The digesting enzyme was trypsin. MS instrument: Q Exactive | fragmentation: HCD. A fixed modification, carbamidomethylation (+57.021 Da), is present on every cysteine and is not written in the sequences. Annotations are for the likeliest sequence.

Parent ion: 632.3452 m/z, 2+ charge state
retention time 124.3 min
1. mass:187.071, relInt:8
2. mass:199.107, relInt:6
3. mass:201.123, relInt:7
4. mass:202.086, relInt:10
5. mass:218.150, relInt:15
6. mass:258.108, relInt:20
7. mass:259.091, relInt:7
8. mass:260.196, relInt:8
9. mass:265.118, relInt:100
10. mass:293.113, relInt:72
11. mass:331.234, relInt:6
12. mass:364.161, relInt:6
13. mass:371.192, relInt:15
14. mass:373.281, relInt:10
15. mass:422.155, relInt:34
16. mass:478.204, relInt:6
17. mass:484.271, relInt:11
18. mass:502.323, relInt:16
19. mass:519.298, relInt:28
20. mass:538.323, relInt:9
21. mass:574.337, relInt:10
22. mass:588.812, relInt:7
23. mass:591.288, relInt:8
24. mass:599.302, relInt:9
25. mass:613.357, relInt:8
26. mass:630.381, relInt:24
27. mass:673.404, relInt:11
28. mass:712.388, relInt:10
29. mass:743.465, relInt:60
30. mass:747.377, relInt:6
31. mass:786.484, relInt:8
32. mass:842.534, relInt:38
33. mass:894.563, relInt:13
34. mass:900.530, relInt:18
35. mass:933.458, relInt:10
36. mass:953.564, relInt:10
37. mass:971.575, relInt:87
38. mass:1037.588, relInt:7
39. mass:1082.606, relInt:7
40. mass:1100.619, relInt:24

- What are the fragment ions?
  260.20 [y(2)]; 373.28 [y(3)]; 502.32 [y(4)]; 630.38 [y(5)]; 743.47 [y(6)]; 842.53 [y(7)]; 971.58 [y(8)]; 1100.62 [y(9)]; 293.11 [b(2)]; 422.16 [b(3)]; 613.36 [y(5)-NH3]; 953.56 [y(8)-H2O]; 1082.61 [y(9)-H2O]; 265.12 [a(2)]; 258.11 [int. QE]; 259.09 [int. EE]; 371.19 [int. LQE]

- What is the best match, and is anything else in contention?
  YEEVLQELIK - near certain

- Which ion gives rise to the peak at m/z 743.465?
  m/z 743.465 represents y(6), namely the last 6 residues (LQELIK), charge 1+.

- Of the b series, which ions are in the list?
  b2 and b3.

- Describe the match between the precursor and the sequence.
  We calculate m/z 632.3452, so the error is 0.0 ppm.